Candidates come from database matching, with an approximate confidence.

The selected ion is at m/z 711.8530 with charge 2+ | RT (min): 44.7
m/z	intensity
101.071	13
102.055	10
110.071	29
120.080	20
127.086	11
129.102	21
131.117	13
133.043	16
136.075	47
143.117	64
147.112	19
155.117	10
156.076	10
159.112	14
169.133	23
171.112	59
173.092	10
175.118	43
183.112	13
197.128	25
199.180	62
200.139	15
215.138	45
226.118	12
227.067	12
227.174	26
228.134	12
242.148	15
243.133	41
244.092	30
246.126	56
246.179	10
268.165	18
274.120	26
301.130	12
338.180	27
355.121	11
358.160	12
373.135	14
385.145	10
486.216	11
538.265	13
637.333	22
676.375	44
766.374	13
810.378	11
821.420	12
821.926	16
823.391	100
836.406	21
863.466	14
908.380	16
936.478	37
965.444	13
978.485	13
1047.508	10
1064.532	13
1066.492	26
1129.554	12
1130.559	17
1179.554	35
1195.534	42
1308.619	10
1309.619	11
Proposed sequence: C[+57.0215]LK[+43.0058]DGAGDVAFVK - 0.40; something else - 0.60
Fragment annotation:
147.112	y1
246.179	y2
863.466	y9
978.485	y10
274.120	b2
129.102	y1-H2O
133.043	a1
246.126	a2
120.080	imm F

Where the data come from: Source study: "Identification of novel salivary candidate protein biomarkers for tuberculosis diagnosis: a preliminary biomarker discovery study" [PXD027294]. Source organism: Homo sapiens. Sample details: material: saliva. Digestion was done with trypsin. Acquisition: HCD on Q Exactive.